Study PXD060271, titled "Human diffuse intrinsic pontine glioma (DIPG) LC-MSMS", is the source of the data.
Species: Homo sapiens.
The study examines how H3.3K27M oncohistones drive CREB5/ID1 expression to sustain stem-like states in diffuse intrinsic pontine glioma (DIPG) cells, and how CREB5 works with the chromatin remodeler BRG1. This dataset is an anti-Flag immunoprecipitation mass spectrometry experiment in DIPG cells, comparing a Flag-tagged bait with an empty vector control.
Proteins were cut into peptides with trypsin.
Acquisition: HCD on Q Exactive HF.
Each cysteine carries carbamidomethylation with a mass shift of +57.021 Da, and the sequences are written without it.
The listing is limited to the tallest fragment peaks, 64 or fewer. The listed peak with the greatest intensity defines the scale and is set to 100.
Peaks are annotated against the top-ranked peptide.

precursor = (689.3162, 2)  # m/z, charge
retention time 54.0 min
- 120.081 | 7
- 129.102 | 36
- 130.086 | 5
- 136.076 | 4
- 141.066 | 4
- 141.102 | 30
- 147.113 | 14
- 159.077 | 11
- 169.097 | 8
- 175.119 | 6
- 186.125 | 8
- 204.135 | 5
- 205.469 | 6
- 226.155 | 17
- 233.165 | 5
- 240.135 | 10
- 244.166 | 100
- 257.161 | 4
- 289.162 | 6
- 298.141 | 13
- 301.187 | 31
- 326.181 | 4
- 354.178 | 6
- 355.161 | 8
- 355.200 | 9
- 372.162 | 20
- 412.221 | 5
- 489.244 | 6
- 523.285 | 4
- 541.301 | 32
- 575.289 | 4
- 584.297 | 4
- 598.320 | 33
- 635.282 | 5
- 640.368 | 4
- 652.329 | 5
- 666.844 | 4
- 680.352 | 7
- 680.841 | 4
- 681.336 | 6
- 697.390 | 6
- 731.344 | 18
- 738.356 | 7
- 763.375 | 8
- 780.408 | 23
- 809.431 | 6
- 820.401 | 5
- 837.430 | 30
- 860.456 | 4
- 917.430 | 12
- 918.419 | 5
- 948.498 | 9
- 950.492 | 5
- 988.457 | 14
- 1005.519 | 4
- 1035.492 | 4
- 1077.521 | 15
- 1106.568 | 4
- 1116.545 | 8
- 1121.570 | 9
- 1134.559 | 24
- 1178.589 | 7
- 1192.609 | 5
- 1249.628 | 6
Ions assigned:
| m/z | ion |
|---|---|
| 175.12 | y1 |
| 289.16 | y2 |
| 489.24 | y4 |
| 731.34 | y6 |
| 917.43 | y7 |
| 988.46 | y8 |
| 372.16 | b3-H2O |
Possible sequences:
  ELM(ox)AWNQAENR 90%
Modifications: oxidation on M3
Molecular formula: C57H88N18O20S
Theoretical neutral mass: 1376.6143 Da
Mass error: +2.6 ppm
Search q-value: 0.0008
Source protein: Small ribosomal subunit protein mS26 (MRPS26, Q9BYN8)
Protein positions: 104-114
Precursor neutral mass: 1376.618 Da